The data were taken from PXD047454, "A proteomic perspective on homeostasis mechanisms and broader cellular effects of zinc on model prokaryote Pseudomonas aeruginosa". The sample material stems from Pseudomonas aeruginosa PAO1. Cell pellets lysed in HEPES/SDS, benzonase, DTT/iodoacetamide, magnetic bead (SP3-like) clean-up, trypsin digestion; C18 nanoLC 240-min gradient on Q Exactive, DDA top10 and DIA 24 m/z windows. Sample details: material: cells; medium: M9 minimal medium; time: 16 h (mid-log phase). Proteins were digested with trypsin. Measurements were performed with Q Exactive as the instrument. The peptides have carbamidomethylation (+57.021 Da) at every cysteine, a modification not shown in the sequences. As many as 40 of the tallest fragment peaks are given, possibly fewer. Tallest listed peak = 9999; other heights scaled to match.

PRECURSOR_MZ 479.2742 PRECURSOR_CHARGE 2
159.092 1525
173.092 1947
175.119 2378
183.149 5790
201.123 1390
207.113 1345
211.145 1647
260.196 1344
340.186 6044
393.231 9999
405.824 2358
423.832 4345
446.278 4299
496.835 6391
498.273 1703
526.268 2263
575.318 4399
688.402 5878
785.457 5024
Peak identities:
- y2, 260.196
- y3, 446.278
- y4, 575.318
- y5, 688.402
- y6, 785.457
- y6²⁺, 393.231
- b2, 173.092
- PL-CO internal, 183.149
- PL internal, 211.145
- PLE internal, 340.186
- PLEW internal, 526.268
- immonium W, 159.092
Suggested sequence: ATPLEWLK (0.99)
Modified residues: none | Molecular formula: C46H72N10O12 | Mass error: +0.8 ppm | Bonds covered: 5 of 7 | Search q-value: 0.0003 | Protein's organism: Pseudomonas aeruginosa